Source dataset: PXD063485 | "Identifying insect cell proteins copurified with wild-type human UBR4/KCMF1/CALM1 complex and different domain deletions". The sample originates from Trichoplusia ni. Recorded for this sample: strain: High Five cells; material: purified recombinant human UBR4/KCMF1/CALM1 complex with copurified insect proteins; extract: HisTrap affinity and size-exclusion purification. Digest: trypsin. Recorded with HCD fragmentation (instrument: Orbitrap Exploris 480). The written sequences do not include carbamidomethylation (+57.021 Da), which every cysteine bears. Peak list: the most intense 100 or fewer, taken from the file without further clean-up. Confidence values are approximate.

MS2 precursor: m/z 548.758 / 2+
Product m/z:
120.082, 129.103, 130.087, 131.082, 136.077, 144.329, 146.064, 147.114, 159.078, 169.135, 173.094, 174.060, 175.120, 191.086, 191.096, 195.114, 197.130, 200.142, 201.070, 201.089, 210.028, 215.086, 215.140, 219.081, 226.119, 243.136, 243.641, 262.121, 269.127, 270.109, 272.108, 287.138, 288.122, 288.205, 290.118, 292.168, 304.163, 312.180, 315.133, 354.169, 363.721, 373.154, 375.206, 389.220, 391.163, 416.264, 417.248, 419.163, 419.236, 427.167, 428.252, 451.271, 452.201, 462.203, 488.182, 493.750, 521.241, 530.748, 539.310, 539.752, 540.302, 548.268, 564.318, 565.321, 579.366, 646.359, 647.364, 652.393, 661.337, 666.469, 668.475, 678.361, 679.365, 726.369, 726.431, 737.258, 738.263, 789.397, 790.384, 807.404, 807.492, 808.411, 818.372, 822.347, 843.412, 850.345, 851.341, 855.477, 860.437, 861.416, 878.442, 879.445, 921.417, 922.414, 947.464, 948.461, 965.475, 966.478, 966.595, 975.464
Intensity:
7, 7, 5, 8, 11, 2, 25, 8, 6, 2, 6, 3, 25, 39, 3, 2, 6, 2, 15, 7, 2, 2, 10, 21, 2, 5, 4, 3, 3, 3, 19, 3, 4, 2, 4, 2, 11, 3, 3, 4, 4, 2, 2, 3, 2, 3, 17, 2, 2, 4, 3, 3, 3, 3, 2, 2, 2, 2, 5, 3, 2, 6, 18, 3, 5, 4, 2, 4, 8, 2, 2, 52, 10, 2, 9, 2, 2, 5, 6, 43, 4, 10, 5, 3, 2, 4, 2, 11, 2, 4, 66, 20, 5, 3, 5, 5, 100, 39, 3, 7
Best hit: MSAENFLER
Confidence: secure
Also possible: none
Molecular formula: C46H73N13O16S; Matched intensity: 73%; Bond coverage: 8 of 8; Observed mass: 1095.501 Da; Stretches of unproven order: none
Peak assignments: y8+ = 965.475 | y7+ = 878.442 | y5+ = 678.361 | y6+ = 807.404 | y8+ 13C = 966.478 | a2+ = 191.086 | y1+ = 175.120 | b2+ = 219.081 | y7+ 13C = 879.445 | b3-H2O+ = 272.108 | y4+ = 564.318 | y3+ = 417.248 | b2-H2O+ = 201.070 | y2+ = 304.163 | y5+ 13C = 679.365 | int. LE-CO = 215.140 | y6+ 13C = 808.411 | int. SA-CO = 131.082 | y5-NH3+ = 661.337 | imm(F) = 120.082 | int. AE = 201.089 | int. SA = 159.078 | int. AE-CO = 173.094 | y6-NH3+ = 790.384 | y8-H2O+ = 947.464 | y6-H2O+ = 789.397 | y8-H2O+ 13C = 948.461 | int. LE = 243.136 | int. SAE = 288.122 | y7-NH3+ = 861.416 | b3+ = 290.118 | a3+ = 262.121 | y2-NH3+ = 287.138 | precursor-H2O++ = 539.752 | int. AEN = 315.133 | y4+ 13C = 565.321 | int. AENF = 462.203 | int. SAE-H2O = 270.109 | int. NFL = 375.206 | int. ENF-H2O = 373.154 | y7-H2O+ = 860.437 | b4+ = 419.163 | int. ENF = 391.163